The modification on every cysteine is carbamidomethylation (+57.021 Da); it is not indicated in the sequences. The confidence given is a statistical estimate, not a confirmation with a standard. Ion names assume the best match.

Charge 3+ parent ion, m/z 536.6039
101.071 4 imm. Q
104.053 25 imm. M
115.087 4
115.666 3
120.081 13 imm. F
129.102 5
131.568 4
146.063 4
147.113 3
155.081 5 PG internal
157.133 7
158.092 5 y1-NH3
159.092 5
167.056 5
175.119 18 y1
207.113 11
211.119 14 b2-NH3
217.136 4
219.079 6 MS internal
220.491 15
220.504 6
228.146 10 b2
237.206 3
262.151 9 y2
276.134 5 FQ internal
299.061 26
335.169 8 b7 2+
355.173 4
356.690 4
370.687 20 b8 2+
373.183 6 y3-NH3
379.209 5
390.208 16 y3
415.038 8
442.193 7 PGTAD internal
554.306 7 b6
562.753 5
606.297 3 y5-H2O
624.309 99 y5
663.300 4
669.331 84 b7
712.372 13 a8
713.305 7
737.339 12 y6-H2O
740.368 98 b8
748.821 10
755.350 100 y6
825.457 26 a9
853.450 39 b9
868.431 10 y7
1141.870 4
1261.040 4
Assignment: ARPGTADAIMSFQSR [confident]
PTMs: none
Matched intensity: 80%
Bonds covered: 9 of 14
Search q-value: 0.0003

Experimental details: The protease here was trypsin. Mass spectrometer: Q Exactive. Fragmentation method: HCD.